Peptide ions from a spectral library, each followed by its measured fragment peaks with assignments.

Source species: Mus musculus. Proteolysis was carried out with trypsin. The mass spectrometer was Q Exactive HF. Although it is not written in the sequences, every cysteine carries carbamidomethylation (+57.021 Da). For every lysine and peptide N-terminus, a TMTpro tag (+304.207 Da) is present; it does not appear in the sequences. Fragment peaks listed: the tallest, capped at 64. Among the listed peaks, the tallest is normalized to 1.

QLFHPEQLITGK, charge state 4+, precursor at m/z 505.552
120.081(0.19) "F immonium";
136.076(0.14);
159.076(0.07) "internal TG";
199.108(0.16) "internal PE-CO";
215.139(0.05) "internal IT";
226.164(0.07) "y_1++";
227.102(0.36) "internal PE";
230.170(0.21);
232.177(0.05);
235.119(0.09) "internal HP";
244.129(0.19);
303.201(0.06);
305.214(0.28) "tag ion";
327.166(0.09);
346.151(0.04);
355.161(0.85) "internal PEQ";
357.726(0.06);
388.288(0.09);
392.246(0.08);
401.748(0.15);
404.283(0.08);
415.746(0.48) "b_4++";
418.298(0.06);
419.257(0.13);
433.273(0.31) "b_1+";
434.256(0.06);
451.320(0.77) "y_1+";
464.271(0.07) "b_5++";
468.245(0.12) "internal PEQL";
489.335(0.07);
503.351(0.14);
507.338(0.05);
508.341(1.00) "y_2+";
514.796(0.29);
521.290(0.06);
528.292(0.06);
528.793(0.70) "b_6++";
532.341(0.23);
537.307(0.43);
538.352(0.09);
546.357(0.46) "b_2+";
578.826(0.32);
591.378(0.06) "y_3-H2O+";
592.322(0.08);
592.823(0.97) "b_7++";
602.420(0.22);
605.395(0.11);
608.386(0.07);
609.389(0.97) "y_3+";
614.383(0.16);
634.373(0.11);
635.368(0.12);
645.425(0.07);
649.365(0.18) "b_8++";
665.431(0.15) "a_3+";
685.421(0.09);
692.421(0.06);
693.426(0.98) "b_3+";
714.447(0.24);
732.458(0.12);
802.490(0.30) "a_4+";
829.480(0.05);
830.485(0.76) "b_4+";
862.483(0.08)
Est. probability: 0.99

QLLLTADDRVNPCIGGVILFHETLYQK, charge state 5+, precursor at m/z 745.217
120.081(0.17) "F immonium";
136.076(0.37) "Y immonium";
159.092(0.11);
197.129(0.06);
214.118(0.09) "internal VN";
230.096(0.09) "internal PC-CO";
230.170(0.17);
258.090(0.06) "internal PC";
267.108(0.12) "internal HE";
281.188(0.06);
281.679(0.06) "y_2-NH3++";
285.134(0.09) "internal FH";
299.208(0.07);
305.214(0.17) "tag ion";
327.202(0.10) "internal IGGV";
330.224(0.09);
388.288(0.09);
398.219(0.06) "internal LFH";
405.277(0.07) "a_1+";
414.177(0.08) "internal FHE";
418.298(0.08);
433.273(0.67) "b_1+";
437.289(0.06);
440.287(0.05);
451.320(0.73) "y_1+";
518.362(0.10) "a_2+";
546.357(1.00) "b_2+";
548.374(0.09);
562.352(0.16) "y_2-NH3+";
579.379(0.38) "y_2+";
611.842(0.13) "y_7++";
631.447(0.05) "a_3+";
659.441(0.73) "b_3+";
662.368(0.06);
665.886(0.07) "b_9++";
685.375(0.07) "y_8++";
721.369(0.07);
742.443(0.40) "y_3+";
749.419(0.07);
772.359(0.12);
772.442(0.48) "b_11++";
772.526(0.18) "b_4+";
798.460(0.08) "y_10++";
829.363(0.07);
855.479(0.22);
855.526(0.14) "y_4+";
886.987(0.10);
900.401(0.06);
900.984(0.18) "b_13++";
905.015(0.12) "y_13++";
917.492(0.08);
923.172(0.07);
938.434(0.06);
950.514(0.06);
956.573(0.23) "y_5+";
957.522(0.06) "b_14++";
1001.447(0.08);
1014.547(0.14) "b_16++";
1059.638(0.06) "b_7+";
1064.080(0.08) "b_17++";
1067.593(0.06);
1085.616(0.19) "y_6+";
1121.126(0.06);
1222.675(0.15) "y_7+"
Est. probability: 0.99